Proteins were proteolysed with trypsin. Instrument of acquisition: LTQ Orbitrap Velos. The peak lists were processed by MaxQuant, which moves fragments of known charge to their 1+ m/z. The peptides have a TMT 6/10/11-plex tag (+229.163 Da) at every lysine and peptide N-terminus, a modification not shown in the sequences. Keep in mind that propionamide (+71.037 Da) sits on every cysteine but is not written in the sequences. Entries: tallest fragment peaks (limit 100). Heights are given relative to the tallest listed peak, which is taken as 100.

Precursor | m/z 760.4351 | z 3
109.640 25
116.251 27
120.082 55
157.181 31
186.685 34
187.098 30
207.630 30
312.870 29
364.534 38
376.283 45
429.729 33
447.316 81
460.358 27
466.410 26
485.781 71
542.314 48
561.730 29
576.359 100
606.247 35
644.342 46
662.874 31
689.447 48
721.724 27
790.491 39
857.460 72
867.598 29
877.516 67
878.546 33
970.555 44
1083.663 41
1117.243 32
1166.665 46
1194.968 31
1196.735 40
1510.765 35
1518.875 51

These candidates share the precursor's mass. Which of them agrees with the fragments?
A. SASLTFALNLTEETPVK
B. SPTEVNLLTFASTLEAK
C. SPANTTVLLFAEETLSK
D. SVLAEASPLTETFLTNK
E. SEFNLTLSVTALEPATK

Best fit: B
The number of matched b and y ions is 1 for A, 9 for B, 1 for C, 1 for D and 1 for E.

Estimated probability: 99%
Annotated peaks: 120.082 [F immonium]; 376.283 [y1]; 447.316 [y2]; 576.359 [y3]; 644.342 [b4]; 689.447 [y4]; 790.491 [y5]; 857.460 [b6]; 877.516 [y6]; 970.555 [b7]; 1166.665 [b9-H2O]; 1518.875 [y12-H2O]